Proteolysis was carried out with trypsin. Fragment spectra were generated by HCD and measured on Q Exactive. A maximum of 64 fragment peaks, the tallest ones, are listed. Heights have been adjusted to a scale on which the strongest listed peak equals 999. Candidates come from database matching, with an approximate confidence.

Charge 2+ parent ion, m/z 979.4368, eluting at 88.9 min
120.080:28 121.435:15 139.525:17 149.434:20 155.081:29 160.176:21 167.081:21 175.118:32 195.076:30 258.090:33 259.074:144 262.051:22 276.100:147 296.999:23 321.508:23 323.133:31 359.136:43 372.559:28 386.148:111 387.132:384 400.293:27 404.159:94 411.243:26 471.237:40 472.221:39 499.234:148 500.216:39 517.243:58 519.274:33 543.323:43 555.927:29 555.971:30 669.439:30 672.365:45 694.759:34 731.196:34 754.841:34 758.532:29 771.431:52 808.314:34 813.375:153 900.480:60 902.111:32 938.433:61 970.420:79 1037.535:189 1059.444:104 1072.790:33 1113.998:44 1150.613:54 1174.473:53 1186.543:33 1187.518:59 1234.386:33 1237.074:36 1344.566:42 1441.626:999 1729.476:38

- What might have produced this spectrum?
  QM(+15.99)QIPGLDMDAMMAAYR
ID confidence: confident, 99%

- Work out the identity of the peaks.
  175.118 [y1] | 813.375 [y7] | 1059.444 [y9] | 1174.473 [y10] | 1344.566 [y12] | 1441.626 [y13] | 276.100 [b2] | 404.159 [b3] | 517.243 [b4] | 258.090 [b2-H2O] | 259.074 [b2-NH3] | 386.148 [b3-H2O] | 387.132 [b3-NH3] | 499.234 [b4-H2O] | 500.216 [b4-NH3] | 970.420 [precursor-H2O(2+)] | 155.081 [internal-PG]

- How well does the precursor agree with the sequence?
  Compared with the calculated m/z (979.4356), the error amounts to +1.3 ppm.

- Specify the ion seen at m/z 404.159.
  m/z 404.159: b3, the first 3 residues (QMQ), charge 1+.